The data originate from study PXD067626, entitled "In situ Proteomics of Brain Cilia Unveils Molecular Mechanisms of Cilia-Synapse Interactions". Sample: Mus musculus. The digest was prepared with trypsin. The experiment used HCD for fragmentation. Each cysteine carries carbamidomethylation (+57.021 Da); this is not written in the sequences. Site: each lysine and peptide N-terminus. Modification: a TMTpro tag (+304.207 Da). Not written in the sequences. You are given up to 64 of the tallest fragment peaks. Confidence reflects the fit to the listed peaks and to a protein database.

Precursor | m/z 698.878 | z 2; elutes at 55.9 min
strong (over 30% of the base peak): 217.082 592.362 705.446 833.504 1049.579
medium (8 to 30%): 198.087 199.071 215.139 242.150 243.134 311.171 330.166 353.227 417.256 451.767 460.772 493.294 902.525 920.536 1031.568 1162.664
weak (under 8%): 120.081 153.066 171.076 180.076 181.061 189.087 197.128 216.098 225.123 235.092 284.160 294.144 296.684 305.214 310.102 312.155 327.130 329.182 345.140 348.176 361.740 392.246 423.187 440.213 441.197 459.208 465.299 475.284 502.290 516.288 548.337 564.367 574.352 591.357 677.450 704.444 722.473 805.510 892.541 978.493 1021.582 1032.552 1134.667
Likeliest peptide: STVLQSELES (secure, 99%)
PTMs: only the fixed ones | Monoisotopic mass: 1395.7418 Da | Share of listed intensity explained: 78% | Bonds covered: 8 of 9 | Source protein: Geranylgeranyl transferase type-2 subunit alpha (Rabggta, Q9JHK4) | Organism: Mus musculus | Measured neutral mass: 1395.741 Da | Termini: one end was not made by the enzyme | Order not shown by the fragments: E9-S10
Peak assignments: 592.36 b3, 705.45 b4, 1049.58 b7, 833.50 b5, 217.08 y2-18, 243.13 int. EL, 242.15 int. LQ, 493.29 b2, 198.09 int. QS-18, 1031.57 b7-18, 902.53 b6-18, 920.54 b6, 330.17 y3-18, 215.14 int. EL-28, 1162.66 b8, 311.17 int. LQS-18, 327.13 int. QSE-18, 574.35 b3-18, 564.37 a3, 1021.58 a7, 805.51 a5, 392.25 b1, 235.09 y2, 459.21 y4-18, 1032.55 b7-17, 225.12 int. EL-18, 216.10 int. QS, 345.14 int. QSE, 475.28 b2-18, 677.45 a4, 348.18 y3, 1134.67 a8, 892.54 a6, 305.21 intact tag, 329.18 int. LQS, 465.30 a2